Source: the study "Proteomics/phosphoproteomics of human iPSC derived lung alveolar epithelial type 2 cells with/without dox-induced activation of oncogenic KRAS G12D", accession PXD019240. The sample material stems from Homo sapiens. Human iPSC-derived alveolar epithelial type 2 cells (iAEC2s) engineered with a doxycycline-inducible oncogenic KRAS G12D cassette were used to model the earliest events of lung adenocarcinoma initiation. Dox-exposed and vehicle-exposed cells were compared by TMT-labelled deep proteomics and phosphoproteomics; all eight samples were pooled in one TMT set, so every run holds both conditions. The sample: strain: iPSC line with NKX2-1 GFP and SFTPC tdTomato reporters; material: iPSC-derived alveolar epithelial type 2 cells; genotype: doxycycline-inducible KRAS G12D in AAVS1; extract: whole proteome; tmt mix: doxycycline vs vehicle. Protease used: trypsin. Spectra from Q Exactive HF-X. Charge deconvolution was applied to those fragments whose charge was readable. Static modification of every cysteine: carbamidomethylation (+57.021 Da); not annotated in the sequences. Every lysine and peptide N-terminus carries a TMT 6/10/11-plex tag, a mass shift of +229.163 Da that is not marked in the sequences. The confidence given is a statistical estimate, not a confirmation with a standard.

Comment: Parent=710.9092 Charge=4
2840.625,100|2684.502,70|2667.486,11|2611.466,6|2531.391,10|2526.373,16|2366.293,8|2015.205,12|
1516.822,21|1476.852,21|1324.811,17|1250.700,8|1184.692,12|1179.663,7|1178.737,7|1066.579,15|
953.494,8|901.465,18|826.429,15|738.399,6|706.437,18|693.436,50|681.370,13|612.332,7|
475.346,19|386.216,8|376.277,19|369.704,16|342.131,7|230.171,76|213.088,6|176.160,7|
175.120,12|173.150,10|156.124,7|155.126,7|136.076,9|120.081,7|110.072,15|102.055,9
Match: TSGHVDKFADFMVKDVK, fairly high
Modified residues: only the fixed ones | Formula: C118[13C]16H214N26[15N]4O34S | Precursor mass error: -0.0 ppm | Intensity explained: 45% | Bonds covered: 5 of 16 | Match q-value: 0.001 | Protein's organism: Homo sapiens
Peak identities:
- imm(H), 110.07
- imm(F), 120.08
- whole tag, 230.17
- y1, 376.28
- y2, 475.35
- b4, 612.33
- b6, 826.43
- y7, 1324.81
- b10, 1516.82
- y11, 2015.21
- b15, 2366.29
- p, 2840.63